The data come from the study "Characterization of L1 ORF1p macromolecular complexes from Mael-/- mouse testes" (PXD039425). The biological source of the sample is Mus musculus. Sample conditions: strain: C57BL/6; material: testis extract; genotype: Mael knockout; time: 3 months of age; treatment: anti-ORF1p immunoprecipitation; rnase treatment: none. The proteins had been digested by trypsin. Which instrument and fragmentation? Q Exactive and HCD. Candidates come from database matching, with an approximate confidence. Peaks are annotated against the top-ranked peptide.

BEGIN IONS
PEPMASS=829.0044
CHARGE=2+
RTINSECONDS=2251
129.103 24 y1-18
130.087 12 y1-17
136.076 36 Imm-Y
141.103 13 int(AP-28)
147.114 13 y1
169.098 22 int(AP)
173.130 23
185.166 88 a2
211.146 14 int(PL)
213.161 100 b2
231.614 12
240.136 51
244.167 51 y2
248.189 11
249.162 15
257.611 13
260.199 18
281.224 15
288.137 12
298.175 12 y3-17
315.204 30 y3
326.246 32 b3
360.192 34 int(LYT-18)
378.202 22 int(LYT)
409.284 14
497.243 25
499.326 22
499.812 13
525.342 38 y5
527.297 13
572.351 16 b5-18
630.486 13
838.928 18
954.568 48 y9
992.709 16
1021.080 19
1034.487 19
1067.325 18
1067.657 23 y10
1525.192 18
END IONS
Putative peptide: VILYTITLTNPLAPK
Est. probability: 99%
PTMs: none
Calculated monoisotopic mass: 1655.9862 Da
Matched intensity: 62%
Bonds covered: 8 of 14
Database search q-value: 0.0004
Protein match: Protein Aster-B (Gramd1b, Q80TI0)
Residues: 427-441
Neutral mass: 1655.994 Da
Stretches of unproven order: V1-I2, Y4-T5, T7-N10, P11-L12